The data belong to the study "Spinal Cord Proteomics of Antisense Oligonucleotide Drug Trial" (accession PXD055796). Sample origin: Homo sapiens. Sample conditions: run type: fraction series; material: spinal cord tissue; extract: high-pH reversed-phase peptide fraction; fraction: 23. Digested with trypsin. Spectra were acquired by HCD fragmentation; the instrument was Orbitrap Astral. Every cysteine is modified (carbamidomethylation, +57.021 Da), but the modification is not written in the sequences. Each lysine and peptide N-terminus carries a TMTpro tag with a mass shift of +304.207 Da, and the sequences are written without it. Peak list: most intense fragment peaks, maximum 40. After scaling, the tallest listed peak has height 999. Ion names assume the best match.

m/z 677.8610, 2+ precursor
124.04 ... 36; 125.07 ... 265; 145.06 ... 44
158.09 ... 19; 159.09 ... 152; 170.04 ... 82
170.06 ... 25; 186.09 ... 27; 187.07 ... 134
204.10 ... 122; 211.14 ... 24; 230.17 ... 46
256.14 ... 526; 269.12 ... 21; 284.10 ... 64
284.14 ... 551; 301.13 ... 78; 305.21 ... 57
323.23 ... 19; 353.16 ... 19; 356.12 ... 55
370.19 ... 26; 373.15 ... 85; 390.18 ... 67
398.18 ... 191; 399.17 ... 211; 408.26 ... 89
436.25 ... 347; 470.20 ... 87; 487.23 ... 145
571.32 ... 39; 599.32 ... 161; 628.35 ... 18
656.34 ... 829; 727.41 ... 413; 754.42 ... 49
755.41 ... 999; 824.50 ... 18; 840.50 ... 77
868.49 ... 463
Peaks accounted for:
204.10	y2+ +NA
390.18	y3+ +W
487.23	y4+ +P
436.25	b1+ +M
599.32	b2+ +Y
656.34	b3+ +G
755.41	b4+ +V
868.49	b5+ +L
186.09	y2-H2O+
187.07	y2-NH3+
373.15	y3-NH3+
470.20	y4-NH3+
408.26	a1+
571.32	a2+
628.35	a3+
727.41	a4+
840.50	a5+
211.14	int(LP)
256.14	int(PW-CO)
284.14	int(PW)
301.13	int(WN)
398.18	int(PWN)
159.09	imm. W
305.21	intact tag
Sequence: MYGVLPWNA, 99%
Molecular formula: C58[13C]7H96N12[15N]2O15S
Precursor mass error: -0.1 ppm
Share of listed intensity explained: 85%
Backbone bonds with an ion: 7 of 8
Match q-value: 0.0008
Source protein: Myelin proteolipid protein (PLP1, P60201)
Termini: one end was not made by the enzyme